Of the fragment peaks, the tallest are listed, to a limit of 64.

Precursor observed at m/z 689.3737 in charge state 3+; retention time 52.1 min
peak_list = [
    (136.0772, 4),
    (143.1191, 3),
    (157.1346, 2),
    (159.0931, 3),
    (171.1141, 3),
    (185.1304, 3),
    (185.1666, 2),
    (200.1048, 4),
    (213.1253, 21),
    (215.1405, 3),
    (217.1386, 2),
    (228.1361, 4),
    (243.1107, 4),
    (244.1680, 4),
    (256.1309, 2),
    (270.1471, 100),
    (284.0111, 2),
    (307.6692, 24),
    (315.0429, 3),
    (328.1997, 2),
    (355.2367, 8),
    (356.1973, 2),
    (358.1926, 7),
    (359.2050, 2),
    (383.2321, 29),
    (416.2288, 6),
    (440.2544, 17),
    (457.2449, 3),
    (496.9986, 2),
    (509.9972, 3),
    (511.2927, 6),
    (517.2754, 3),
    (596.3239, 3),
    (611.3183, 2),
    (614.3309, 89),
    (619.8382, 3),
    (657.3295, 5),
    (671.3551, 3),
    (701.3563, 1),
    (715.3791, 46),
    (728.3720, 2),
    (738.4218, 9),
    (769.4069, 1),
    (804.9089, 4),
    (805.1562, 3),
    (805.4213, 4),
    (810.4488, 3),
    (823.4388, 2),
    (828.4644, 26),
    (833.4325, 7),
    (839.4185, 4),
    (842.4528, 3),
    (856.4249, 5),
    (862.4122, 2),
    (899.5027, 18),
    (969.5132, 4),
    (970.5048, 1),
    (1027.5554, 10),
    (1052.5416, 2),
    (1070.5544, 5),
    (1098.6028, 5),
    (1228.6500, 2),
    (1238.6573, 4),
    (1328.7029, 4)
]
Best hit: [Acetyl]-GLGLGANLTEAQALTPTGPSR
Est. probability: 0.99
Modified residues: acetylation on the N-terminus
Calculated mass: 2065.0804 Da
Explained intensity: 85%
Bond coverage: 15 of 20
From protein: G-patch domain and KOW motifs-containing protein (GPKOW, Q92917)
Explained peaks: 270.1471 is b3, 614.3309 is y6, 715.3791 is y7, 383.2321 is b4, 828.4644 is y8, 307.6692 is y6++, 213.1253 is b2, 899.5027 is y9, 440.2544 is b5, 1027.5554 is y10, 738.4218 is b8, 355.2367 is a4, 358.1926 is y7++, 833.4325 is y17-H2O++, 416.2288 is y4, 511.2927 is b6, 1098.6028 is y11, 805.4213 is y16-NH3++, 200.1048 is y4-NH3++, 1238.6573 is b13, 243.1107 is int. GAN, 1328.7029 is y13, 228.1361 is int. NL, 215.1405 is int. LT, 171.1141 is int. LG, 185.1304 is a2, 810.4488 is y8-H2O, 517.2754 is y5, 143.1191 is int. LG-CO, 596.3239 is y6-H2O, 256.1309 is int. PTG, 359.2050 is y3, 356.1973 is int. LGAN, 769.4069 is y15-H2O++

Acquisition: The sample was prepared from Homo sapiens. The protease here was trypsin. Which fragmentation method? HCD.